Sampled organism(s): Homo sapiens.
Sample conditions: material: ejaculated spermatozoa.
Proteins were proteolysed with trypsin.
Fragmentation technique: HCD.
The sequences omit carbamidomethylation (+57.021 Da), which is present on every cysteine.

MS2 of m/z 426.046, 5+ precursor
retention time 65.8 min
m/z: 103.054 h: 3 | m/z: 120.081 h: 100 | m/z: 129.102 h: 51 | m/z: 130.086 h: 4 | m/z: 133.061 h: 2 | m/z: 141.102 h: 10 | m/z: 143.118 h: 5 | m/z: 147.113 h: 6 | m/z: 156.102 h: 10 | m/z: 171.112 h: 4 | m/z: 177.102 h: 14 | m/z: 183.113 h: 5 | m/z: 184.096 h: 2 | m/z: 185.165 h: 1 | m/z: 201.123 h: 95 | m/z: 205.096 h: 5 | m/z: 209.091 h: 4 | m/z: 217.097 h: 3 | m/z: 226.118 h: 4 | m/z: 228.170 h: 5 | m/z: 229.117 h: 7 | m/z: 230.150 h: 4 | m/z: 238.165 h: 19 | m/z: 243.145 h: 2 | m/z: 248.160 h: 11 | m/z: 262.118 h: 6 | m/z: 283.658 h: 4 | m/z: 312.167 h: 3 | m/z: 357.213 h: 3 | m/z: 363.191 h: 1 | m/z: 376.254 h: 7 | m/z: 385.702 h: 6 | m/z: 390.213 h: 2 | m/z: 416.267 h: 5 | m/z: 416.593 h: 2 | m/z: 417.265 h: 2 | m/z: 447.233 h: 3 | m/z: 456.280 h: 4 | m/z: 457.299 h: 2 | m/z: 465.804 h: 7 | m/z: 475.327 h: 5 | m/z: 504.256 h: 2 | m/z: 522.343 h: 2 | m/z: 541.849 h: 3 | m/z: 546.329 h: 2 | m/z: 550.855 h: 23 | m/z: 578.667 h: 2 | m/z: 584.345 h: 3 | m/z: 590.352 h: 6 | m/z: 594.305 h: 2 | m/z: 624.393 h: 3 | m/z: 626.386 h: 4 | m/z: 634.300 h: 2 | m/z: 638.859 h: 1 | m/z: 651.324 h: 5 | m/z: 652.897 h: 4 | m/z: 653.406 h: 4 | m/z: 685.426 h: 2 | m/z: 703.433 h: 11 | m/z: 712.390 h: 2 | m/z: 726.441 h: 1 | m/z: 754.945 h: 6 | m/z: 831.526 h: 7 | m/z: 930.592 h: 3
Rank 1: DIFNKGFGFGLVKLDVKTK - 99%
Modified residues: none; Monoisotopic mass: 2125.1936 Da; Matched intensity: 84%; Backbone bonds with an ion: 16 of 18; Source protein: Non-selective voltage-gated ion channel VDAC2 (VDAC2, P45880); Protein positions: 27-45; Protein's organism: Homo sapiens; Measured neutral mass: 2125.194 Da; Stretches of unproven order: D1-I2, G6-F7
Assignments: imm. F 120.08, a2 201.12, y1-H2O 129.10, y10++ 550.86, y4++ 238.17, GF-CO internal 177.10, y2 248.16, y6 703.43, y8++ 465.80, b2 229.12, y3 376.25, y7 831.53, y14++ 754.95, y1 147.11, y5 590.35, FN internal 262.12, GL-CO internal 143.12, GF internal 205.10, VK internal 228.17, y7++ 416.27, y4 475.33, y2-H2O 230.15, y12++ 652.90, VKLD internal 456.28, GL internal 171.11, y1-NH3 130.09, y16+++ 584.35, y11++ 624.39, FNKG internal 447.23, y10-H2O++ 541.85, KLD internal 357.21, y8 930.59, FNK internal 390.21, NK internal 243.15, y11+++ 416.59, y9++ 522.34, y15+++ 546.33, b13++ 712.39, y6-H2O 685.43